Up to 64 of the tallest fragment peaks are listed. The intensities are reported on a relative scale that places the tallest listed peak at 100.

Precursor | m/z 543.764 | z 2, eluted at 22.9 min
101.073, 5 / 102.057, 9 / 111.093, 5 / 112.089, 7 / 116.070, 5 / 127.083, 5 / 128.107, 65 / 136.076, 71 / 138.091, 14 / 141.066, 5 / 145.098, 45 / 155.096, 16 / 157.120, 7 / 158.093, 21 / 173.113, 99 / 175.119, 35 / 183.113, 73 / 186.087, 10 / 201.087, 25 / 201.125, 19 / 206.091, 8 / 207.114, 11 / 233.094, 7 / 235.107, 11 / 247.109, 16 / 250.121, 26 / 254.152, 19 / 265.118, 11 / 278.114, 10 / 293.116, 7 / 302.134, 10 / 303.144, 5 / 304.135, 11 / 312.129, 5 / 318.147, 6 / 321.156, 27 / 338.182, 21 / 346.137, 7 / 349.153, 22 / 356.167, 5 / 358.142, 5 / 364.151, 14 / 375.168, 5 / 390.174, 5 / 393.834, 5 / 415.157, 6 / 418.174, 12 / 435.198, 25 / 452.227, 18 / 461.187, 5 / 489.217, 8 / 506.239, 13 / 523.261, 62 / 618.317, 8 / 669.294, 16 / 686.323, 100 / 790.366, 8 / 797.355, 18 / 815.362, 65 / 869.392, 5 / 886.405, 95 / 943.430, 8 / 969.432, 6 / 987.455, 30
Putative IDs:
1. VTAEYANYR (prob. 99%)
Modified residues: none
Chemical formula: C48H71N13O16
Theoretical neutral mass: 1085.5142 Da
Explained intensity: 66%
Bond coverage: 8 of 8
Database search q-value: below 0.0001
Protein: Protein GrpE (grpE, Q6M259)
Taxon: Corynebacterium glutamicum
Observed mass: 1085.513 Da
Residues the ladder does not order: none
Fragment ions:
* 136.076 = imm. Y
* 158.093 = y1-NH3
* 175.119 = y1
* 183.113 = b2-H2O
* 186.087 = int AN
* 201.087 = int AE
* 201.125 = b2
* 207.114 = int YA-CO
* 235.107 = int YA
* 250.121 = int NY-CO
* 254.152 = b3-H2O
* 278.114 = int NY
* 302.134 = int TAE
* 321.156 = y2-NH3
* 338.182 = y2
* 349.153 = int YAN
* 364.151 = int AEY
* 435.198 = y3-NH3
* 452.227 = y3
* 506.239 = y4-NH3
* 523.261 = y4
* 669.294 = y5-NH3
* 686.323 = y5
* 797.355 = y6-H2O
* 815.362 = y6
* 869.392 = y7-NH3
* 886.405 = y7
* 969.432 = y8-H2O
* 987.455 = y8

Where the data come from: This one is from Corynebacterium glutamicum ATCC 13032. Recorded for this sample: strain: ATCC 13032; genotype: wild type; material: cells; medium: glucose minimal medium; time: late exponential phase; treatment: regular iron; dose: 36 µM iron. Proteolytic enzyme: trypsin. Mass spectrometer: TripleTOF 6600.